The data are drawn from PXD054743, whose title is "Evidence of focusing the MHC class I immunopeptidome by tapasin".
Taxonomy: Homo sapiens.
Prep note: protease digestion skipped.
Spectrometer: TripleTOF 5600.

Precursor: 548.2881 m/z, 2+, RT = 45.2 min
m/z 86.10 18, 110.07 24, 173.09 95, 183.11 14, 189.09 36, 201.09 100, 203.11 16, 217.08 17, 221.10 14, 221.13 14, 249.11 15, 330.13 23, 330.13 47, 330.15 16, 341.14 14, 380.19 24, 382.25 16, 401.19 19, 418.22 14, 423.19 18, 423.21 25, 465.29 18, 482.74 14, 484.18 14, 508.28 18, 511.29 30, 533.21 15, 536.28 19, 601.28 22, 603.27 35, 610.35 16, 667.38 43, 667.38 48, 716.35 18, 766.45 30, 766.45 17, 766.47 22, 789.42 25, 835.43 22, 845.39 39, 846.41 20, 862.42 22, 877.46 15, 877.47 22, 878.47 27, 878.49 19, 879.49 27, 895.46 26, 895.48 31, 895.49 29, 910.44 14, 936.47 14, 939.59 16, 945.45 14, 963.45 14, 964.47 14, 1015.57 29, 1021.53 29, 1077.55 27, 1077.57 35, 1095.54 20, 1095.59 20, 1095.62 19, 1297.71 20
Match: AEEVGVEHLL, high
Calculated mass: 1094.5608 Da
Cleavages seen: 7 of 9
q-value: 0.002
From protein: 26S proteasome non-ATPase regulatory subunit 7 (PSMD7, P51665)
Location: 167-176
Measured neutral mass: 1094.562 Da
Residues whose order the peaks leave open: A1-E2, H8-L9
Matched peaks: imm(L/I) 86.10; imm(H) 110.07; a2+ 173.09; b2+ 201.09; b3+ 330.13; int EHL 380.19; y3+ 382.25; b9++ 482.74; y4+ 511.29; y5+ 610.35; y6+ 667.38; y7+ 766.45; y8-H2O+ 877.47; y8+ 895.49; b9+ 964.47